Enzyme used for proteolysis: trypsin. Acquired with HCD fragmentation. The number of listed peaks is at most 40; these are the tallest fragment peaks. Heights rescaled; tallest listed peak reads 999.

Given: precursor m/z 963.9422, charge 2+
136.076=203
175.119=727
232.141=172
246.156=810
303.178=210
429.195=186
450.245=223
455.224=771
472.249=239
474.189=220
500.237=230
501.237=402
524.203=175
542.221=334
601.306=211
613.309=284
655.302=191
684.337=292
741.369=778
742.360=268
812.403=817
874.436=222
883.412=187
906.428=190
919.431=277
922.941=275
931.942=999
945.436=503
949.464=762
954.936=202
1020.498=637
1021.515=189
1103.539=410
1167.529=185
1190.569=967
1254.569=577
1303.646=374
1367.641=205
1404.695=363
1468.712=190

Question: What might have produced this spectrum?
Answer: DGAGSATLSM(ox)AHAGAYFAGR (prob. 99%)

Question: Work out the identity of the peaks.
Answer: imm Y at 136.076; y1 at 175.119; y2 at 232.141; y3 at 303.178; y4 at 450.245; b7-H2O at 542.221; y5 at 613.309; b8-H2O at 655.302; y6 at 684.337; y7 at 741.369; y8 at 812.403; y19²⁺ at 906.428; p-CH4SO²⁺ at 931.942; y9 at 949.464; p-H2O²⁺ at 954.936; y10 at 1020.498; y11-CH4SO at 1103.539; y11 at 1167.529; y12-CH4SO at 1190.569; y12 at 1254.569; y13-CH4SO at 1303.646; y13 at 1367.641; y14-CH4SO at 1404.695; y14 at 1468.712

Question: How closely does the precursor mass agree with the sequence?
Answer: The calculated m/z equals 963.9418; accordingly, the error equals +0.4 ppm.

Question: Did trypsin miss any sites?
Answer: The peptide contains none.